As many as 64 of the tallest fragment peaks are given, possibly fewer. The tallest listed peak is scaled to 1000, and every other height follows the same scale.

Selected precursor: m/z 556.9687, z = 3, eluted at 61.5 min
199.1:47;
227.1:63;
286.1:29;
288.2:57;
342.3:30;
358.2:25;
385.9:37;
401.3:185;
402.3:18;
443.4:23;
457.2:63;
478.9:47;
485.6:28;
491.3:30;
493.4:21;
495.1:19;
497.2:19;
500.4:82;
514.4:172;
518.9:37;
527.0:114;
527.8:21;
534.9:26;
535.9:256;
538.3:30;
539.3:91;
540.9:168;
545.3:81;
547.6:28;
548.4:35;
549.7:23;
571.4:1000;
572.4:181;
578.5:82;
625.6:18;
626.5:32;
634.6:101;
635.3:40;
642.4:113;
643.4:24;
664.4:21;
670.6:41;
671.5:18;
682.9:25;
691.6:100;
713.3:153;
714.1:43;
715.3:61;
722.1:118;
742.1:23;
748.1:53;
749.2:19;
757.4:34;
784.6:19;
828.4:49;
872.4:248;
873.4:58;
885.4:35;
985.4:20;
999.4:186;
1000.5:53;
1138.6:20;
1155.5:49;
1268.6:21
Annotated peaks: 199.1 -> a2, 227.1 -> b2, 288.2 -> y2, 342.3 -> b3, 401.3 -> y3, 402.3 -> y3 M+1, 443.4 -> b9^2+, 457.2 -> b4, 478.9 -> y9^2+, 491.3 -> b10-H2O^2+, 500.4 -> b10^2+, 514.4 -> y4 or y10^2+, 540.9 -> b11-H2O^2+, 549.7 -> b11^2+, 571.4 -> y5, 572.4 -> y5 M+1, 578.5 -> y11^2+ or b12^2+, 634.6 -> b13^2+, 642.4 -> b6, 643.4 -> b6 M+1, 664.4 -> y13^2+, 670.6 -> y6, 671.5 -> y6 M+1, 691.6 -> b14^2+, 713.3 -> b7, 714.1 -> b7 M+1, 722.1 -> y14^2+, 748.1 -> b15^2+, 885.4 -> b9, 999.4 -> b10, 1000.5 -> b10 M+1, 1155.5 -> b12, 1268.6 -> b13
Putative peptide: LLDDGQAGDNVGLLLR [high, 99%]
Mods: none
Calculated mass: 1667.8842 Da
Backbone bonds with an ion: 12 of 15
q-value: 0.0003
Order taken from the database: G5-Q6, G8-D9

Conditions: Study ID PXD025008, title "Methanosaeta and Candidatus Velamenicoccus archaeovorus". Recorded for this sample: run type: fraction series; organism: Methanosaeta and Candidatus Velamenicoccus archaeovorus (enrichment culture); material: cells; medium: methanogenic medium with limonene as carbon source; fraction: gel slice 02. enzyme=trypsin. The fragmentation method was CID, and the measurements were made on LTQ Orbitrap Velos. Low-resolution MS/MS; allow 0.5 m/z on fragment masses.